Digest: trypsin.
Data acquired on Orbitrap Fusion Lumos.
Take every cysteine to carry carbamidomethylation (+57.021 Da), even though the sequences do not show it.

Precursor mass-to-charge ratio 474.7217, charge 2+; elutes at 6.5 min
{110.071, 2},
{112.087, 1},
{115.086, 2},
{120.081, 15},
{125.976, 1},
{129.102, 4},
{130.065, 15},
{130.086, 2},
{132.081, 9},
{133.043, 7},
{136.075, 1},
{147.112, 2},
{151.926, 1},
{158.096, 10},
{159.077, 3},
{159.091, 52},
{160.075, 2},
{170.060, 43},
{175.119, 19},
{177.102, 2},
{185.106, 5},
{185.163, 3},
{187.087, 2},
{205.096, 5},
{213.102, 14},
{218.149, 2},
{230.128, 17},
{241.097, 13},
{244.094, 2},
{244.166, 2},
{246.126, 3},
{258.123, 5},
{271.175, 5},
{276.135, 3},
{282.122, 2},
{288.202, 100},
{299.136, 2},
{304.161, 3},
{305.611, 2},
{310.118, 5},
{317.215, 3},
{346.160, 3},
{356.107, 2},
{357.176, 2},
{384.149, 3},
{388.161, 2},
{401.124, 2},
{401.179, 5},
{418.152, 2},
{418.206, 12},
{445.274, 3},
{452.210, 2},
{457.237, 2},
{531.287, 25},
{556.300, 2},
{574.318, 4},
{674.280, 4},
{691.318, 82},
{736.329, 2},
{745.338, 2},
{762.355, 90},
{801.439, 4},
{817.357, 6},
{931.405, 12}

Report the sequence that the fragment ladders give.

Precursor m/z = 474.7217, charge = 2+, neutral mass = 947.429 Da.

y series, C-terminal residue first, counted from water plus a proton (19.018):
y1 147.112: +128.094 = K
y 531.287: +384.175 = a stretch of undetermined residues
y 691.318: +160.031 = C(+57.02)
y 762.355: +71.037 = A
Delta (MH+ - last y): 186.08 = W

Stepping through the b ions from the N-terminus, beginning from a proton (1.007):
b2 258.123: +257.116 = possibly A + W, or E + Q (order not shown)
b3 418.152: +160.029 = C(+57.02)

Putting the steps together: WAC[384.175]K. This is not a full sequence.

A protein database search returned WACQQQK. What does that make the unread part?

Gap 384.175 -> QQQ (384.176)
The peptide's calculated mass is 947.428 Da.

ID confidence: 98%
Peak assignments: 147.112: y1+, 531.287: y4+, 691.318: y5+, 346.160: y5++, 762.355: y6+, 258.123: b2+, 418.152: b3+, 129.102: y1-H2O+, 130.086: y1-NH3+, 230.128: a2+, 133.043: imm(C(cam)), 159.091: imm(W)